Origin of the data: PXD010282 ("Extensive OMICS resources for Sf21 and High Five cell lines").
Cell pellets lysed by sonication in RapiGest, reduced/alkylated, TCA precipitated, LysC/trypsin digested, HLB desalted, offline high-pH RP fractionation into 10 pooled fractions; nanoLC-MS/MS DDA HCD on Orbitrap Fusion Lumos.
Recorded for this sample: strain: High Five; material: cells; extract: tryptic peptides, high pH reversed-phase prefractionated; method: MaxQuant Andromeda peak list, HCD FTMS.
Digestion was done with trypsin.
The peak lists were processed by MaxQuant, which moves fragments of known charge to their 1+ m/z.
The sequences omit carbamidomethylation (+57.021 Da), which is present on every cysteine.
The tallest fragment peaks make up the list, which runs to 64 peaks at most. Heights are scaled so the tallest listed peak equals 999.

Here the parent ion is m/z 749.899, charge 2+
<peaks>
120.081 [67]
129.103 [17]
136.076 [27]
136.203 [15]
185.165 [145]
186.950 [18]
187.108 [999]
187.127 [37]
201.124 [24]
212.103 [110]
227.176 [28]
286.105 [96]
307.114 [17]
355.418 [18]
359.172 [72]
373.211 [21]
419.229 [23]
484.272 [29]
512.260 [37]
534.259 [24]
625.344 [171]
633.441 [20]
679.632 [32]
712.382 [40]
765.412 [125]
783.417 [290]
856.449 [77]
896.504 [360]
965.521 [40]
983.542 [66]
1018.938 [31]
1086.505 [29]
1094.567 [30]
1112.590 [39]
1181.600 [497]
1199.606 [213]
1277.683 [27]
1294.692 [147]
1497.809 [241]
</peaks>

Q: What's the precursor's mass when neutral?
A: In daltons, 1497.783, from (m/z − 1.00728) × 2.

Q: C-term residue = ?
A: Alanine, i.e. A.

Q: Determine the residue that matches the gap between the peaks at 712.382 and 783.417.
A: Between the peaks lies a gap of 71.035, matching alanine (A), for which the residue mass is 71.037.

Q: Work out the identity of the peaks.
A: {"y2": 187.108, "b4": 512.260, "b5": 625.344, "b6": 712.382, "b7": 783.417, "b8": 896.504, "b9": 983.542, "b10": 1112.590, "b11": 1199.606, "y9-H2O": 856.449, "b7-H2O": 765.412, "b9-H2O": 965.521, "b10-H2O": 1094.567, "b11-H2O": 1181.600, "b12-H2O": 1294.692, "LS internal": 201.124, "imm. F": 120.081}

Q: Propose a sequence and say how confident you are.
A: LFNHLSAISESIPA
Certainty: 99%